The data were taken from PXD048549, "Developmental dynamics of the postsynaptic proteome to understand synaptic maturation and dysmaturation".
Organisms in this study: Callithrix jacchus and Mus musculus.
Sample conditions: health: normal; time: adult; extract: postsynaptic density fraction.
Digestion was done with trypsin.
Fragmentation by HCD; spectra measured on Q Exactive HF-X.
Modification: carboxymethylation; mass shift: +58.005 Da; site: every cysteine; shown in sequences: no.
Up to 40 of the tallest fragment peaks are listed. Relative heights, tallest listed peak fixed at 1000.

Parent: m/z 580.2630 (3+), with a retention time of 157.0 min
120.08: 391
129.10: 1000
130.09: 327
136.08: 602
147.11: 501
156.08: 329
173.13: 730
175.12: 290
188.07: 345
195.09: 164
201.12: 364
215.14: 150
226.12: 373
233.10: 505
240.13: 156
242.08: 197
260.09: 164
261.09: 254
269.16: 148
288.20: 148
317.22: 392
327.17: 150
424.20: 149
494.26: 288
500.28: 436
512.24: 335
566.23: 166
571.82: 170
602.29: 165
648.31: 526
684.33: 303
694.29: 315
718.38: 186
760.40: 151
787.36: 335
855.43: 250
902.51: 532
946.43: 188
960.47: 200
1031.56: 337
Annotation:
y1 156.08
y2 269.16
y6 684.33
y8 946.43
b2 195.09
b6 566.23
b7 694.29
F immonium 120.08
Top hit: GHAGQDQVDFGQTELH, highly likely
Formula: C73H107N23O27 | Monoisotopic mass: 1737.7707 Da | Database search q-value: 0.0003 | Source protein: Semaphorin-7A (SEMA7A, U3NLN1) | Residues: 56-71 | Residues whose order the peaks leave open: G1-H2, A3-D6, D9-F10, G11-E14